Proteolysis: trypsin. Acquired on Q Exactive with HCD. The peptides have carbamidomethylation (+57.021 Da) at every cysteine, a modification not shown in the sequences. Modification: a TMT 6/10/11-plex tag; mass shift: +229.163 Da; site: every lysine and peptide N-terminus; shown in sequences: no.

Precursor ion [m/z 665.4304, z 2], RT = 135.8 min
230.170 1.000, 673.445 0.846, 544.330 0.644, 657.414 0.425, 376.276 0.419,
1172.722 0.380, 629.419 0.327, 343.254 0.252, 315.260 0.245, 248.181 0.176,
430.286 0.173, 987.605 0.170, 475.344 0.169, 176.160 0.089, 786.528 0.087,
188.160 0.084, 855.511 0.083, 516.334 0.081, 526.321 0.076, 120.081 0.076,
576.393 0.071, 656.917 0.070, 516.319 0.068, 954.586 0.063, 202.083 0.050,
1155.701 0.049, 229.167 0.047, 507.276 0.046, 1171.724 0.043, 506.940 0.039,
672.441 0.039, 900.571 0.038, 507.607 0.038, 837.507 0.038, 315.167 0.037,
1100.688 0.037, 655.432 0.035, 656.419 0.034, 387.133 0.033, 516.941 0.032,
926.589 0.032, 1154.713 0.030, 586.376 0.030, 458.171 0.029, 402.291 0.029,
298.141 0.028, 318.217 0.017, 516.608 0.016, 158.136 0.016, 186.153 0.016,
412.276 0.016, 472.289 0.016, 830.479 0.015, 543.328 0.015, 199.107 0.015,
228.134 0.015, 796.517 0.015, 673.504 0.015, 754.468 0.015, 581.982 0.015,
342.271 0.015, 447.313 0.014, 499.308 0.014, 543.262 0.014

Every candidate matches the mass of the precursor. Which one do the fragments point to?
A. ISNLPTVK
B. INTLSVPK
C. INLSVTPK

Candidate A. How many b and y ions does each candidate match? 14 for A, 4 for B and 6 for C.

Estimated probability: 0.99
Peaks accounted for: 199.11 = internal PT; 202.08 = internal SN; 228.13 = internal NL; 230.17 = intact tag; 315.17 = internal SNL; 315.26 = a1; 343.25 = b1; 376.28 = y1; 402.29 = a2; 412.28 = b2-18; 430.29 = b2; 475.34 = y2; 516.33 = a3; 526.32 = b3-18; 544.33 = b3; 576.39 = y3; 629.42 = a4; 655.43 = y4-18; 656.42 = p-18^2; 656.92 = p-17^2; 657.41 = b4; 673.45 = y4; 754.47 = b5; 786.53 = y5; 837.51 = b6-18; 855.51 = b6; 900.57 = y6; 926.59 = a7; 954.59 = b7; 987.61 = y7